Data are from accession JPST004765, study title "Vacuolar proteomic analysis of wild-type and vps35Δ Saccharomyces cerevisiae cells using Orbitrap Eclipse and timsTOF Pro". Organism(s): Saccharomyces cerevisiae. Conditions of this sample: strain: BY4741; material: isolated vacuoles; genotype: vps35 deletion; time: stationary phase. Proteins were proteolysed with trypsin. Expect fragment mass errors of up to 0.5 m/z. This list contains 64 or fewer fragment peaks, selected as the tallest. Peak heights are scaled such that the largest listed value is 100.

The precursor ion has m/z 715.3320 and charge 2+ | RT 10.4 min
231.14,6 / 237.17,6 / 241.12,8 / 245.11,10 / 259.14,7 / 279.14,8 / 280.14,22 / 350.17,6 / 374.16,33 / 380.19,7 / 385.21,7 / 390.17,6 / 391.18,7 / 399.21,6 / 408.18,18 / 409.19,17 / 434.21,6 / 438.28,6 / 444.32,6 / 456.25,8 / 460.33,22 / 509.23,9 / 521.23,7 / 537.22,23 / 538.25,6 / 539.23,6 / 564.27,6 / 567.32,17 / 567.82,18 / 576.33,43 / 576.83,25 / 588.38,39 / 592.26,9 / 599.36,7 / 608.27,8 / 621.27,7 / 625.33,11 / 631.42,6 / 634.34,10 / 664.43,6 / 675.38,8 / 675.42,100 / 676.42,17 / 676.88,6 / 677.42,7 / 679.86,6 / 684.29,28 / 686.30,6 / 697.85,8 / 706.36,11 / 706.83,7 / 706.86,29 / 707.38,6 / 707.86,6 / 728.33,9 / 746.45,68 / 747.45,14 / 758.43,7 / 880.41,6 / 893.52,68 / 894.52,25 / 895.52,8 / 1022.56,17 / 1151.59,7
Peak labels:
460.33,y3+ +K(cm)VR
588.38,y4+ +Q
675.42,y5+ +S
746.45,y6+ +A
374.16,y6++
893.52,y7+ +F
1022.56,y8+ +E
1151.59,y9+ +E
576.33,y9++
279.14,b2+ +YD
408.18,b3+ +E
537.22,b4+ +E
684.29,b5+ +F
567.32,y9-H2O++
390.17,b3-H2O+
391.18,b3-NH3+
380.19,a3+
509.23,a4+
706.36,precursor-H2O++
538.25,b4+ M+1
676.42,y5+ M+1
747.45,y6+ M+1
894.52,y7+ M+1
Best match: YDEEFASQK(cm)VR (confidence 70%)
Precursor neutral mass: 1428.649 Da